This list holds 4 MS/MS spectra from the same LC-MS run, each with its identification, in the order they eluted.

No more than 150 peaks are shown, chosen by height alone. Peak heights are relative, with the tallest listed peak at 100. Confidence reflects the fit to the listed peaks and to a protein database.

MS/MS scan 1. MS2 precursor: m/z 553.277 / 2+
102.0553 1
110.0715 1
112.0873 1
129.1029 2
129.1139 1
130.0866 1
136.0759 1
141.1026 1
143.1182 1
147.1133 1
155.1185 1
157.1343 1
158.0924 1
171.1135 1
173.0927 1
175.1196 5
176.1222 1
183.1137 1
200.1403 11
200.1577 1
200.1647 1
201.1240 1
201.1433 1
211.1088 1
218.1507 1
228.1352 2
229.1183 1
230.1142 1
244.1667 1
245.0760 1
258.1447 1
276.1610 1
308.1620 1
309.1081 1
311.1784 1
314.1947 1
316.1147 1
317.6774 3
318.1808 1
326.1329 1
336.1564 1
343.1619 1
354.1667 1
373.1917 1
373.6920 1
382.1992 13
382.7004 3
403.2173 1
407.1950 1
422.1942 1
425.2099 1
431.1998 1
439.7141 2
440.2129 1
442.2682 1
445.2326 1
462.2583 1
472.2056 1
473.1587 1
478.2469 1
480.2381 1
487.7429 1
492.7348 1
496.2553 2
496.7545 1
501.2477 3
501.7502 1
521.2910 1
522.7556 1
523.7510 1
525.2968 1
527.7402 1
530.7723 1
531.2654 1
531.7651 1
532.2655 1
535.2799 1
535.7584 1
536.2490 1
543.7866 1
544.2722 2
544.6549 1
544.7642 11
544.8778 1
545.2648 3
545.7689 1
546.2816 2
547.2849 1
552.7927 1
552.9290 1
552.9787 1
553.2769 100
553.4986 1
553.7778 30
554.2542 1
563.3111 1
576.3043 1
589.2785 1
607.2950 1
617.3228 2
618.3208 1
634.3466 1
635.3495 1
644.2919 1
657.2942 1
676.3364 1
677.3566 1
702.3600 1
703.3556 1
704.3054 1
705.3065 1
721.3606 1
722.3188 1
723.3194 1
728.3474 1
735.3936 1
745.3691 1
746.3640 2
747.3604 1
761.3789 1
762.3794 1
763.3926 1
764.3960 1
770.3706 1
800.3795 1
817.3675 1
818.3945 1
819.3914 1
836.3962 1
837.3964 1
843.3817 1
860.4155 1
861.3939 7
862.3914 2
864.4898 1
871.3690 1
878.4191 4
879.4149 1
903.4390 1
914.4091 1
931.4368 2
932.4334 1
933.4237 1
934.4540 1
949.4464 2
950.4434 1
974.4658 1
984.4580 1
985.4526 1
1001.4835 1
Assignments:
prec(2+): 553.2769
prec(2+) M+1: 553.7778
y6(2+): 382.1992
prec-NH3(2+): 544.7642
a2: 200.1403
y7-NH3: 861.3939
y1: 175.1196
y7: 878.4191
prec-NH3(2+) M+1: 545.2648
y5(2+): 317.6774
y6(2+) M+1: 382.7004
b2: 228.1352
prec-H2O(2+): 544.2722
b8: 931.4368
y7(2+): 439.7141
y5-NH3: 617.3228
y6-NH3: 746.3640
y7-NH3 M+1: 862.3914
y8(2+): 496.2553
y4-NH3: 546.2816
y6: 763.3926
y5: 634.3466
R-NH3 immonium: 112.0873
y6-H2O(2+): 373.1917
b3: 343.1619
y7 M+1: 879.4149
y4: 563.3111
b8 M+1: 932.4334
y7-H2O: 860.4155
b4: 472.2056
y7-NH3(2+): 431.1998
y3-NH3: 445.2326
a8: 903.4390
y7(2+) M+1: 440.2129
y8(2+) M+1: 496.7545
y3: 462.2583
y5-NH3 M+1: 618.3208
y4-NH3 M+1: 547.2849
y6 M+1: 764.3960
int ID-CO: 201.1240
int ID: 229.1183
y5(2+) M+1: 318.1808
b2-NH3: 211.1088
b3-NH3: 326.1329
int DE: 245.0760
b8-NH3: 914.4091
y2-NH3: 314.1947
E immonium: 102.0553
int DEA: 316.1147
y1-NH3: 158.0924
y8-NH3(2+): 487.7429
prec-NH3(2+) M+2: 545.7689
b6: 644.2919
y1 M+1: 176.1222
y6-H2O(2+) M+1: 373.6920
y5 M+1: 635.3495
R immonium: 129.1139
int AT: 173.0927
Leading candidate: NIDEATMRR (prob. 99%)
Neutral mass: 1104.539 Da | Residues whose order the peaks leave open: M7-R8

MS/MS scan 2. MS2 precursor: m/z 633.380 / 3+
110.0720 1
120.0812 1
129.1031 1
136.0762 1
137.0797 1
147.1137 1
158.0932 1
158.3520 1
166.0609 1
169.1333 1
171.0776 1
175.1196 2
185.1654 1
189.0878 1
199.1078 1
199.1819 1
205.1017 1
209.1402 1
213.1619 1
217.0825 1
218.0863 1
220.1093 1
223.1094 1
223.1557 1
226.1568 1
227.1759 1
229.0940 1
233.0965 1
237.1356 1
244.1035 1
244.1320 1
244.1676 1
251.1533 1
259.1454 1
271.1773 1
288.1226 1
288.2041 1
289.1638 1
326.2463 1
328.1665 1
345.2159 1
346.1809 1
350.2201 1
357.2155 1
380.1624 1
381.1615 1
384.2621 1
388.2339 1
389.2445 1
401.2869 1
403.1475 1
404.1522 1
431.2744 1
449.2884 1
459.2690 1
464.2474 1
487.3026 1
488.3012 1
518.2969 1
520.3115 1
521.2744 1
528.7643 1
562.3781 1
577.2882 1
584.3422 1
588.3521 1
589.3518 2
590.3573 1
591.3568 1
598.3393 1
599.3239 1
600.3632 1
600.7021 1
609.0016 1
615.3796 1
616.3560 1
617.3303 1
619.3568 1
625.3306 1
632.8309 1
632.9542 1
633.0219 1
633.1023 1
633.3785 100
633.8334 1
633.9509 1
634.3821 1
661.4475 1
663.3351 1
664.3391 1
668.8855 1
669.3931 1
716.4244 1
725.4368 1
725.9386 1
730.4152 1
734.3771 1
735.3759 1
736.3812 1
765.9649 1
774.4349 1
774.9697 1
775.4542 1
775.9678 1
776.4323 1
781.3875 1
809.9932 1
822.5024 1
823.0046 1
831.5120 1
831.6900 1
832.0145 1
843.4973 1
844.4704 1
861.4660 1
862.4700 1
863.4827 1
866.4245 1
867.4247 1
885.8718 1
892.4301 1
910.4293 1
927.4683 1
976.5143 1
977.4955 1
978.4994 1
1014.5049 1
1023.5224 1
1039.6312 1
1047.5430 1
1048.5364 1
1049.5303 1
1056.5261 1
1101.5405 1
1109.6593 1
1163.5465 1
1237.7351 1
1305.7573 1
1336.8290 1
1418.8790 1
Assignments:
b2: 237.1356
y17(2+): 831.5120
y16(2+): 774.9697
y2: 244.1676
y17(2+) M+1: 832.0145
b3: 350.2201
y18(3+): 600.3632
y15(2+): 725.4368
y18(3+) M+1: 600.7021
int AAT: 244.1320
y14(2+): 668.8855
y15(2+) M+1: 725.9386
H immonium: 110.0720
b4: 449.2884
y1-H2O: 129.1031
y10-NH3(2+): 518.2969
y2-H2O: 226.1568
y16-H2O(2+): 765.9649
y14(2+) M+1: 669.3931
y17-H2O(2+): 822.5024
y3: 345.2159
y13(2+): 619.3568
b4-H2O: 431.2744
int LVL: 326.2463
y17-H2O(2+) M+1: 823.0046
a2: 209.1402
y6: 584.3422
y1: 147.1137
b5: 562.3781
b6: 661.4475
y11: 1109.6593
y15-H2O(2+): 716.4244
Leading candidate: VHLVLVGAGVNRVPAATPK (prob. 90%)
Neutral mass: 1897.118 Da | Residues whose order the peaks leave open: G7-A8, G9-V13, P14-A16

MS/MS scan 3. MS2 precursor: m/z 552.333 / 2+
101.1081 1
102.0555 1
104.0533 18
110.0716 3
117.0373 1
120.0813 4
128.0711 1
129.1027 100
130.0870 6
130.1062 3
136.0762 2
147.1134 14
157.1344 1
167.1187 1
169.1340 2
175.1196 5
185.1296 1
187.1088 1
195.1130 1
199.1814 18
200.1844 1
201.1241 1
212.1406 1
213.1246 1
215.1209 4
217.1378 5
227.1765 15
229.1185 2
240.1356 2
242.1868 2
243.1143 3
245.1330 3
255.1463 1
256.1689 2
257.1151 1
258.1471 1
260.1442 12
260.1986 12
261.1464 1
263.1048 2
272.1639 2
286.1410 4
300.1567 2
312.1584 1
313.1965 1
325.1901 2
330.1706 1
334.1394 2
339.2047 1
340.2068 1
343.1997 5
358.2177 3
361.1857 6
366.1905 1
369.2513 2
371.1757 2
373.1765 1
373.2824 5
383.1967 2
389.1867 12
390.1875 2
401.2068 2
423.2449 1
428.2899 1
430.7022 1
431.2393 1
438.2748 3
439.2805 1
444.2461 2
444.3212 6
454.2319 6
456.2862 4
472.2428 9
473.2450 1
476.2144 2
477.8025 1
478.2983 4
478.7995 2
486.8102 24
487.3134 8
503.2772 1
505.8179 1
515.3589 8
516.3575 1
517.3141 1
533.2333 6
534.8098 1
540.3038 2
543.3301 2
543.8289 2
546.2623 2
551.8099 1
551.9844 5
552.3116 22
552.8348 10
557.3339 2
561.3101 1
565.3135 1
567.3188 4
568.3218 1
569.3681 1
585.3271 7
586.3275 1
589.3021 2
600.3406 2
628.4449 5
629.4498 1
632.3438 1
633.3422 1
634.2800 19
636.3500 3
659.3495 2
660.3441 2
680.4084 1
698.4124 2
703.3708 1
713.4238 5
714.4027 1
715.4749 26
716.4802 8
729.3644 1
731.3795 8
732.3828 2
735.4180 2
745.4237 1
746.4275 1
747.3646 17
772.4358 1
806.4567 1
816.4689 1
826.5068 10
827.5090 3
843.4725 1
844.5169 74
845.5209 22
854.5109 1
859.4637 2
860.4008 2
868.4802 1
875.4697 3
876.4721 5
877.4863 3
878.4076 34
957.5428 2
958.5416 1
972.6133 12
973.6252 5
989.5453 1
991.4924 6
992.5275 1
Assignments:
y1-H2O: 129.1027
y8: 844.5169
y7: 715.4749
y9(2+): 486.8102
y8 M+1: 845.5209
M immonium: 104.0533
int IL-CO: 199.1814
int IL: 227.1765
y1: 147.1134
y9: 972.6133
y2: 260.1986
b3: 389.1867
b2: 260.1442
y8-H2O: 826.5068
y5: 515.3589
b7: 731.3795
y7 M+1: 716.4802
y9(2+) M+1: 487.3134
y1-NH3: 130.0870
y4: 444.3212
y6: 628.4449
y3: 373.2824
int SLAA: 343.1997
y9 M+1: 973.6252
y9-NH3(2+): 478.2983
y1-H2O M+1: 130.1062
y8-H2O M+1: 827.5090
b2-NH3: 243.1143
int KE-H2O: 240.1356
prec-H2O(2+): 543.3301
int LAA: 256.1689
b6: 660.3441
b3-H2O: 371.1757
int ESLA: 401.2068
y2-H2O: 242.1868
b4: 476.2144
y9-NH3(2+) M+1: 478.7995
b9: 957.5428
b7 M+1: 732.3828
b5: 589.3021
int SLA: 272.1639
prec-H2O(2+) M+1: 543.8289
int LAAI: 369.2513
b3 M+1: 390.1875
y9-H2O(2+): 477.8025
E immonium: 102.0555
y5 M+1: 516.3575
y6 M+1: 629.4498
int SL: 201.1241
int KE: 258.1471
b9 M+1: 958.5416
int LA: 185.1296
b2 M+1: 261.1464
int IL-CO M+1: 200.1844
a6: 632.3438
int LA-CO: 157.1344
K immonium: 101.1081
a5: 561.3101
b7(2+): 366.1905
Leading candidate: MKESLAAILK (prob. 99%)
Neutral mass: 1102.651 Da | Residues whose order the peaks leave open: none
Probable co-eluting peptide: FDALIDAANR, 2+, precursor 553.29. Ions: y1 175.1196, b2 263.1048, b3 334.1394, y4 431.2393, y5 546.2623, y6 659.3495, y7 772.4358, y8 843.4725

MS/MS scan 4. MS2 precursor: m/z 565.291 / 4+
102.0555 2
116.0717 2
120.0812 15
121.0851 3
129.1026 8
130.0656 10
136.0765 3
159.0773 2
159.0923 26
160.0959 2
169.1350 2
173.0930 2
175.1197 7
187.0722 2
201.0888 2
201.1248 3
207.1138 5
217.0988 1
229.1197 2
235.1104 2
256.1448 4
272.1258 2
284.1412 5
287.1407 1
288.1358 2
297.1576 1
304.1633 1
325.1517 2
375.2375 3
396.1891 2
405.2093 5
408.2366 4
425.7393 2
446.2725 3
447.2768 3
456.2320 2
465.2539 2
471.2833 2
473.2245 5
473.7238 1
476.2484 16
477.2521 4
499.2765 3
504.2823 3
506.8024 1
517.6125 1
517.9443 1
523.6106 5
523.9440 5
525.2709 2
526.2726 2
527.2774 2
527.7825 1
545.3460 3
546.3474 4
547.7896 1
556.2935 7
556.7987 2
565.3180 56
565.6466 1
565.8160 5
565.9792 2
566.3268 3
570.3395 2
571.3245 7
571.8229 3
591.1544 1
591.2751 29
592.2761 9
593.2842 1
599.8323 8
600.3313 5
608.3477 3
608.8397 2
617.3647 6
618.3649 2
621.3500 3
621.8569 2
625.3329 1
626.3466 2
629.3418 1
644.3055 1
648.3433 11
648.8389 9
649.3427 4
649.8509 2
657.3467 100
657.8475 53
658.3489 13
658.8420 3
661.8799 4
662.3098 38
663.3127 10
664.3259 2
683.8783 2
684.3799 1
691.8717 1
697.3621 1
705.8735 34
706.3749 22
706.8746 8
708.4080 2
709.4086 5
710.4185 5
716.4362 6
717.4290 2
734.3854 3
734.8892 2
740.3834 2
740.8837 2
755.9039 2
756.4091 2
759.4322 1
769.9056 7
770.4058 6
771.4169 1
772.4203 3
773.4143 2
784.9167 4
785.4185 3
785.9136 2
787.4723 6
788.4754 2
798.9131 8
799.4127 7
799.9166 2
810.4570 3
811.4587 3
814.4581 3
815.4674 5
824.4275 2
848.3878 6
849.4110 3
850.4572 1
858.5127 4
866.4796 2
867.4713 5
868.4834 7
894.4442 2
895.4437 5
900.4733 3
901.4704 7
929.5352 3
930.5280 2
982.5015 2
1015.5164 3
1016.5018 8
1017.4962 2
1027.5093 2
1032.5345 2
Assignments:
b12(2+): 657.3467
b12(2+) M+1: 657.8475
y6: 662.3098
b13(2+): 705.8735
y5: 591.2751
W immonium: 159.0923
b13(2+) M+1: 706.3749
y4: 476.2484
b12(2+) M+2: 658.3489
b12-H2O(2+): 648.3433
y6 M+1: 663.3127
b12-H2O(2+) M+1: 648.8389
y5 M+1: 592.2761
b11(2+): 599.8323
b14(2+): 798.9131
b13(2+) M+2: 706.8746
b14(2+) M+1: 799.4127
b10(2+): 571.3245
y1: 175.1197
y7: 848.3878
y3: 405.2093
int PW: 284.1412
b11(2+) M+1: 600.3313
y8(2+): 473.2245
b12-H2O(2+) M+2: 649.3427
y4 M+1: 477.2521
int PW-CO: 256.1448
b10(2+) M+1: 571.8229
int IS: 201.1248
b8(2+): 471.2833
b14(2+) M+2: 799.9166
int AE: 201.0888
W immonium M+1: 160.0959
int DA: 187.0722
int DA-CO: 159.0773
int AT: 173.0930
E immonium: 102.0555
y8(2+) M+1: 473.7238
y2: 304.1633
y6-H2O: 644.3055
y5 M+2: 593.2842
b13-NH3(2+): 697.3621
b9(2+): 506.8024
Leading candidate: RISLSLRDAEGDPWADATER (prob. 99%)
Neutral mass: 2257.135 Da | Residues whose order the peaks leave open: R1-D8
Probable co-eluting peptide: GGFGTYVASIR, 2+, precursor 564.30. Ions: y3 375.2375, y4 446.2725, y5 545.3460, y6 708.4080, y8 866.4796

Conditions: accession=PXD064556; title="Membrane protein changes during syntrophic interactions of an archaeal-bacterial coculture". Species in the dataset: Nitratidesulfovibrio vulgaris str. Hildenborough and Methanococcus maripaludis S2. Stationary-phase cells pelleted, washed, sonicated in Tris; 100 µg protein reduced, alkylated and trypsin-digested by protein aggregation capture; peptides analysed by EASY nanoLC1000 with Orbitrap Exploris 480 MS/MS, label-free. Experimental condition: material: whole cells; medium: CCMA medium, anaerobic, 37 °C; time: stationary phase. Proteolysis was carried out with trypsin. For these measurements the instrument was Orbitrap Exploris 480 and fragmentation was done by HCD.